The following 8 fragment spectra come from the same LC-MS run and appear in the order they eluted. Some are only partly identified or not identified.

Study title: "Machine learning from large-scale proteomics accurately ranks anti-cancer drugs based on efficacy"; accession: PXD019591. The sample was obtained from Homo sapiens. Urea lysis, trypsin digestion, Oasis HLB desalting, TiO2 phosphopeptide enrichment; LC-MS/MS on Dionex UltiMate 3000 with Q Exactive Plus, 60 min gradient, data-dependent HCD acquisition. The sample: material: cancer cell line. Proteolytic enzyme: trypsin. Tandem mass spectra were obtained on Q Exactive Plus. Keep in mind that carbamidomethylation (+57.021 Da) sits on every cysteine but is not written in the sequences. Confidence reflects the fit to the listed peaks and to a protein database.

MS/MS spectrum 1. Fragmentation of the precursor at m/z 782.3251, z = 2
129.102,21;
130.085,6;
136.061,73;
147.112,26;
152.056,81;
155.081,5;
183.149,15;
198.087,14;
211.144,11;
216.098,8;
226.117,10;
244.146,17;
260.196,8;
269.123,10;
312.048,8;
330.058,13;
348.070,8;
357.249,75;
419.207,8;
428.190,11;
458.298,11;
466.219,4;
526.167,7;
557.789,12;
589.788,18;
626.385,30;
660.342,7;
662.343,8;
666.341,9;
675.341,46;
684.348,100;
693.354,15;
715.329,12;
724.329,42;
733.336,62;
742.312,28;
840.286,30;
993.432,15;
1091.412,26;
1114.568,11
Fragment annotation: y_1-H2O (129.10); y_1-NH3 (130.09); y_1 (147.11); y_2 (260.20); y_3 (357.25); b_4-H3PO4 (428.19); y_4 (458.30); b_4 (526.17); y_6 (626.39); precursor-H3PO4 2+ (733.34); b_8-H3PO4 (840.29)
What it could be:
1. RSS[Phospho]DTSGS[Phospho]PATPLK | less likely, 30%
2. RS[Phospho]SDTSGS[Phospho]PATPLK | less likely, 30%
3. RSS[Phospho]DTS[Phospho]GSPATPLK | less likely, 5%
4. RS[Phospho]SDTS[Phospho]GSPATPLK | less likely, 5%
5. other | less likely, 30%
Too few site-determining ions to place the modification firmly.

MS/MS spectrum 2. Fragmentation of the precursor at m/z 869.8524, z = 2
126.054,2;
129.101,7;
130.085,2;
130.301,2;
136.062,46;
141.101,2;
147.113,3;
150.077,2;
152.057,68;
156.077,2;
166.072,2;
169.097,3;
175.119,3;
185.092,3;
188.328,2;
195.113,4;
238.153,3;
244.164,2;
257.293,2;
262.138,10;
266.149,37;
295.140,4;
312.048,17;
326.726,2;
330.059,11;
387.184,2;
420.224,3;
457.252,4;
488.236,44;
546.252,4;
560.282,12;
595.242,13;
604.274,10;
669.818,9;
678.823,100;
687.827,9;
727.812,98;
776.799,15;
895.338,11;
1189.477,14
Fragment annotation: y_1-H2O (129.10); y_1-NH3 (130.09); y_1 (147.11); b_2-H2O (169.10); int(SP) (185.09); int(PP) (195.11); y_2 (262.14); b_3-H2O (266.15); int(PPAPG) (420.22); y_4 (488.24); y_11-H3PO4 2+ (595.24); y_14-H3PO4 2+ (727.81); y_14 2+ (776.80); y_7 (895.34); y_11-H3PO4 (1189.48)
What it could be:
1. VSPPAPGS[Phospho]APET[Phospho]PEDK | highly likely, 90%

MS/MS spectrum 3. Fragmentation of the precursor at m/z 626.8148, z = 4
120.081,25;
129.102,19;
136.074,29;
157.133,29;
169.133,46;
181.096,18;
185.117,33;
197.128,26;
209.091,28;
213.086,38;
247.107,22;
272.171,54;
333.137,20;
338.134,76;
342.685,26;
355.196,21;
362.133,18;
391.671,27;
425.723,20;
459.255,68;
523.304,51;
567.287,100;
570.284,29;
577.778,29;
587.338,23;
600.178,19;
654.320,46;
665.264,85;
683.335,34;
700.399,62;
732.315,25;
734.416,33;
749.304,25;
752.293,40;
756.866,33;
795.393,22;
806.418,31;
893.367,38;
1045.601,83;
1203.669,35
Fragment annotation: Imm-F (120.08); y_1-H2O (129.10); a_2 (157.13); int(PVGT) (355.20); y_4 (459.26); y_9 2+ (523.30); b_5-H3PO4 (570.28); y_13 2+ (700.40); y_6 (734.42); b_7-H3PO4 (795.39); b_7 (893.37); y_9 (1045.60); y_11 (1203.67)
What it could be:
1. IACRS[Phospho]PQPDPVGTPTIFKPQSK | highly likely, 90%

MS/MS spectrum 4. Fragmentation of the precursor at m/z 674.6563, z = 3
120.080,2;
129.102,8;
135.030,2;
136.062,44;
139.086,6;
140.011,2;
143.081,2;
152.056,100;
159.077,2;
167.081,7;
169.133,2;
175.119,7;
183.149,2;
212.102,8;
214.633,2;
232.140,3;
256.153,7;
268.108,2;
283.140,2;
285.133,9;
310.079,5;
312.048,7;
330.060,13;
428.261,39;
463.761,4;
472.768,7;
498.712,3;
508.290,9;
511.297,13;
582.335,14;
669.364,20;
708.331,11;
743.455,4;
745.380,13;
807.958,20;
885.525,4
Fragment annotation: b_2 (143.08); y_1 (175.12); b_3-H3PO4 (212.10); y_4 2+ (214.63); y_2 (232.14); y_5-H3PO4 2+ (256.15); b_3 (310.08); y_4 (428.26); y_5-H3PO4 (511.30); y_6-H3PO4 (582.34); y_7-H3PO4 (669.36); y_16-H3PO4 2+ (807.96); b_9-H3PO4 (885.53)
What it could be:
1. AAS[Phospho]PPRPLLSNASAT[Phospho]PVGR | almost certain, 99%

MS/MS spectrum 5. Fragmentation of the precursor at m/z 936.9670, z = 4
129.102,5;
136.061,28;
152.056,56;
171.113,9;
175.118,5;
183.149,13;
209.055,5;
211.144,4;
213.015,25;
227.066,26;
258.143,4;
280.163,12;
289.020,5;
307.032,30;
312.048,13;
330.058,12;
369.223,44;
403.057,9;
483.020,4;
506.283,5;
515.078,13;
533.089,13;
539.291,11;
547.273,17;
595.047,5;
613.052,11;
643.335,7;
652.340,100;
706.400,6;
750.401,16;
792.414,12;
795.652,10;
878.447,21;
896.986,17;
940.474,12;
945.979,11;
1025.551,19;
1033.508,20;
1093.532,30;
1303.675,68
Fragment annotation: b_2 (171.11); y_1 (175.12); int(PL-CO) (183.15); int(PL) (211.14); b_3 (258.14); y_3 (369.22); y_4 (506.28); y_10 2+ (547.27); y_12-H2O 2+ (643.34); y_12 2+ (652.34); y_6 (706.40); y_14 2+ (750.40); y_15-NH3 2+ (792.41); y_8 (878.45); y_20 2+ (1025.55); y_10 (1093.53); y_12 (1303.68)
What it could be:
1. VASPLS[Phospho]PTS[Phospho]LTHTSRPPAALTPVPLSQGDLSHPPR | less likely, 15%
2. VASPLS[Phospho]PTSLTHTS[Phospho]RPPAALTPVPLSQGDLSHPPR | less likely, 10%
3. VASPLS[Phospho]PTSLT[Phospho]HTSRPPAALTPVPLSQGDLSHPPR | less likely, 10%
4. VASPLS[Phospho]PTSLTHT[Phospho]SRPPAALTPVPLSQGDLSHPPR | less likely, 5%
5. other | about even, 60%
Too few site-determining ions to place the modification firmly.

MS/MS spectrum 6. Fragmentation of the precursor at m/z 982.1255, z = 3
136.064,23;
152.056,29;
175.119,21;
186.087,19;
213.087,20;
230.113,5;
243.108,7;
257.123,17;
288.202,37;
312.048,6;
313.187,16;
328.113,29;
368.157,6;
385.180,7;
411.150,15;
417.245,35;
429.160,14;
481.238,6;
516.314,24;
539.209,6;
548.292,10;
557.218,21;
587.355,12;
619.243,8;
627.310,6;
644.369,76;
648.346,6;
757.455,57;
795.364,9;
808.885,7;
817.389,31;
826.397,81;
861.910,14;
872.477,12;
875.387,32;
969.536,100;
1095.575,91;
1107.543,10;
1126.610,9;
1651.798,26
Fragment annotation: y_1 (175.12); int(GQ) (186.09); int(PD) (213.09); int(TQ) (230.11); int(NQ) (243.11); int(QAG) (257.12); y_2 (288.20); b_3 (313.19); int(PDD) (328.11); int(QAGQ) (385.18); y_3 (417.25); int(PDDT) (429.16); y_4 (516.31); y_11-H3PO4 2+ (548.29); int(PDDTQ) (557.22); y_5 (587.36); y_6 (644.37); y_7 (757.46); y_16-H3PO4 2+ (826.40); y_17-H3PO4 2+ (861.91); y_8 (872.48); y_16 2+ (875.39); y_9 (969.54); y_11-H3PO4 (1095.58); b_11-NH3 (1107.54); y_16-H3PO4 (1651.80)
What it could be:
1. ALQAGQLENQAAPDDTQGS[Phospho]PDLGAVELR | highly likely, 90%

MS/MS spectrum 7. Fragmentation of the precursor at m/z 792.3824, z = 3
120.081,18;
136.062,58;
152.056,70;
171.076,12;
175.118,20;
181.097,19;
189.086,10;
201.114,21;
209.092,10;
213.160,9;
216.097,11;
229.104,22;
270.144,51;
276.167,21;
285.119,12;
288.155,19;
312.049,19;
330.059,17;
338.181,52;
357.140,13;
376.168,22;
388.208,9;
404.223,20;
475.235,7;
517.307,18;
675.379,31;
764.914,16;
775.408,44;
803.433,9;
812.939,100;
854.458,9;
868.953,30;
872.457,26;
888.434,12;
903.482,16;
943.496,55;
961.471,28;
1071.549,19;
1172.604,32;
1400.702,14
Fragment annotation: Imm-F (120.08); b_2-H2O (171.08); y_1 (175.12); b_2 (189.09); b_3-H2O (270.14); y_2 (276.17); b_3 (288.16); int(PMF) (376.17); y_3 (404.22); int(PMFV) (475.24); y_4 (517.31); y_6 (675.38); y_7 (803.43); y_8-H3PO4 (872.46); y_16-H3PO4 2+ (888.43); y_9-H3PO4 (943.50); y_10-H3PO4 (1071.55); y_11-H3PO4 (1172.60); y_13-H3PO4 (1400.70)
What it could be:
1. STVLTPMFVETQAS[Phospho]QGTLQTR | almost certain, 99%

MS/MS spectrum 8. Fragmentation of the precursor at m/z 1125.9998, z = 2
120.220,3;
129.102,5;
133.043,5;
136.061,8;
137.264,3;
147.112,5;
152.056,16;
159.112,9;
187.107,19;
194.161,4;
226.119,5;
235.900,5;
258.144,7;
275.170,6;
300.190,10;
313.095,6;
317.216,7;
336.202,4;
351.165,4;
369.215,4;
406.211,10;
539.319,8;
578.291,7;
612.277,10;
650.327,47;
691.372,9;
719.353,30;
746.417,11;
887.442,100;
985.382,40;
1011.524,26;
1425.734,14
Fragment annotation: y_1-H2O (129.10); Imm-C(cam) (133.04); y_1 (147.11); a_2 (159.11); b_2 (187.11); y_2-NH3 (258.14); y_2 (275.17); b_3 (300.19); y_3 (406.21); int(PTINI) (539.32); y_5 (650.33); y_6-H3PO4 (719.35); y_8-H3PO4 (887.44); y_13-H3PO4 (1425.73)
What it could be:
1. SVLCST[Phospho]PTINIPAS[Phospho]PFMQK | about even, 55%
2. SVLCS[Phospho]TPTINIPAS[Phospho]PFMQK | about even, 40%
Too few site-determining ions to place the modification firmly.